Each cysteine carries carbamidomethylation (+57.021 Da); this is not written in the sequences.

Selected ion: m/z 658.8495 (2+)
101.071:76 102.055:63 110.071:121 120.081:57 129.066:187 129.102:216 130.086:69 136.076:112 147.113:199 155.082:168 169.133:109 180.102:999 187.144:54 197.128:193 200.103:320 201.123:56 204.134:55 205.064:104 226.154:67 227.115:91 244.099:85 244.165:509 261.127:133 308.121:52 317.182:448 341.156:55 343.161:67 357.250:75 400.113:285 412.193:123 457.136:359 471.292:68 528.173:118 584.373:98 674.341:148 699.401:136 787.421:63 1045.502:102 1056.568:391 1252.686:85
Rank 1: LM(+15.99)GSNVDLNLPK (high, 99%)
Taxon: Danio rerio | Measured neutral mass: 1315.684 Da
Annotation: y1-H2O at 129.102, y1-NH3 at 130.086, y1 at 147.113, b2-CH4SO at 197.128, y2-H2O at 226.154, y2 at 244.165, b2 at 261.127, DLN internal at 343.161, y3 at 357.250, y4 at 471.292, y5 at 584.373, y6 at 699.401, y10 at 1056.568

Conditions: Sample species: Danio rerio. Conditions of this sample: material: larval heads. Digestion was done with trypsin. The mass spectrometer used for acquisition was Q Exactive. The peak lists were processed by MaxQuant, which moves fragments of known charge to their 1+ m/z.